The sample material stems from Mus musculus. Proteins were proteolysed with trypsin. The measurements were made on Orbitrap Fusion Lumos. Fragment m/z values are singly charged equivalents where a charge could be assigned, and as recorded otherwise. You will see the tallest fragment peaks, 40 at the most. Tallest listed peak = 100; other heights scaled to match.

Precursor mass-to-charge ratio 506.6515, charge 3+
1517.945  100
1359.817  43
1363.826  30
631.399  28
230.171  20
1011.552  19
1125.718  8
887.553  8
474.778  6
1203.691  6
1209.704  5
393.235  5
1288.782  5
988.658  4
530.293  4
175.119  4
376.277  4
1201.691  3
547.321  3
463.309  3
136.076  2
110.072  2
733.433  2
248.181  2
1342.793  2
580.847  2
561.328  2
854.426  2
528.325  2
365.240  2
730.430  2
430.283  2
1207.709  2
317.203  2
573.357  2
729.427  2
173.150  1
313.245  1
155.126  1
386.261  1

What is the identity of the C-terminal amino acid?
Lysine (K)

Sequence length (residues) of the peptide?
Residues: 7.

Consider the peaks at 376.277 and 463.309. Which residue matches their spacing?
The residue mass of serine (S) is 87.032, which matches the gap of 87.032.

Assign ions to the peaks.
376.277 y1, 463.309 y2, 631.399 y4, 988.658 y5, 1125.718 y6, 393.235 b1, 530.293 b2, 887.553 b3, 528.325 b5^2, 365.240 a1, 1517.945 precursor, 110.072 immonium H, 136.076 immonium Y, 230.171 whole tag

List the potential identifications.
* (+229.16)-YHK(+229.16)PASK(+229.16)	almost certain

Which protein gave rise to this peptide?
Obg-like ATPase 1 (Ola1, Q9CZ30), residues 77 to 83.

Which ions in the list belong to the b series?
b1, b2, b3 and b5.

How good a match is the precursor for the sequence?
Error -0.5 ppm vs. calculated m/z 506.6518.